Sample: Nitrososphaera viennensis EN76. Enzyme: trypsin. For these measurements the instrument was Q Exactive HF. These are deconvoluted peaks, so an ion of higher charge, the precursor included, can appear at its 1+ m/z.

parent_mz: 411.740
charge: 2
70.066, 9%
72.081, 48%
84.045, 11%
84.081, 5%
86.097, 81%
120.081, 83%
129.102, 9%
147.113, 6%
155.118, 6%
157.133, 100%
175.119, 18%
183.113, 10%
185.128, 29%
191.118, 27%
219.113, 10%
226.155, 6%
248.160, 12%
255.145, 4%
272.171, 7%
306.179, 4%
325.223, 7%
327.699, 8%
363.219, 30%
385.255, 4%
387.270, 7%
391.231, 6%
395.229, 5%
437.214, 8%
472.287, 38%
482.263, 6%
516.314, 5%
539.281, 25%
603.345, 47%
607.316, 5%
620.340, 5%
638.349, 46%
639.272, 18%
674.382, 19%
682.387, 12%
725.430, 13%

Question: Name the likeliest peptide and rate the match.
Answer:
1. AIVGSFTK	99%

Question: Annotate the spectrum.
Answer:
- 72.081: imm V
- 84.081: imm K-NH3
- 86.097: imm L/I
- 120.081: imm F
- 129.102: y1-H2O
- 147.113: y1
- 157.133: a2
- 185.128: b2
- 248.160: y2
- 395.229: y3
- 482.263: y4
- 539.281: y5
- 620.340: y6-H2O
- 638.349: y6

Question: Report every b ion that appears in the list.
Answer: b2.

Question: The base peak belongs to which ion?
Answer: The signal at m/z 157.133 corresponds to a2, namely the first 2 residues (AI), charge 1+, minus CO.

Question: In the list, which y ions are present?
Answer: y1, y2, y3, y4, y5 and y6.